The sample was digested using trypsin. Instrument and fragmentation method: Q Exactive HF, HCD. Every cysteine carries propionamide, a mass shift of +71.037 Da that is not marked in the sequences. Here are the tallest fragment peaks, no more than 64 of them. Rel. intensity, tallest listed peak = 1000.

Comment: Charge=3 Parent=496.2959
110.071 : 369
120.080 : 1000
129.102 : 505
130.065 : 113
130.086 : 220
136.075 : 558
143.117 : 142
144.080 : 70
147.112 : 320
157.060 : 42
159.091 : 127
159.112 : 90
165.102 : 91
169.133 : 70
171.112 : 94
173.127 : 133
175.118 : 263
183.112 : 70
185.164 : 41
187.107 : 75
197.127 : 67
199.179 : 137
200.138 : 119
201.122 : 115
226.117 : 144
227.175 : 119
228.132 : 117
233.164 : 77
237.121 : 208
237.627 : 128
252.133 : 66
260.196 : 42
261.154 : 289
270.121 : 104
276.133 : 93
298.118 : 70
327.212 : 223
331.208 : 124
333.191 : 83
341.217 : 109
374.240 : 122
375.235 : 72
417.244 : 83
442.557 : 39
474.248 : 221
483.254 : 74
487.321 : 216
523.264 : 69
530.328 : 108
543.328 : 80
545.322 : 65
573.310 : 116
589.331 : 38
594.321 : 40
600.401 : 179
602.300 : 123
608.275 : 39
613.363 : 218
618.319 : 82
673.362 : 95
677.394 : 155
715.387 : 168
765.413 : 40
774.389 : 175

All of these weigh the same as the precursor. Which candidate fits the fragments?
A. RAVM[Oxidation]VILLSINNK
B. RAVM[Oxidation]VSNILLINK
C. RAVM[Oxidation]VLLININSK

B fits best. Matching the b and y ions to the spectrum gives 6 for A, 10 for B and 5 for C.

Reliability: very high
Peak labels:
129.102 → y1-H2O
147.112 → y1
261.154 → y2
327.212 → b3
474.248 → b4
130.086 → y1-NH3
487.321 → y4
600.401 → y5
774.389 → b7
237.627 → b4^2
374.240 → y3
573.310 → b5
341.217 → int. NIL
545.322 → a5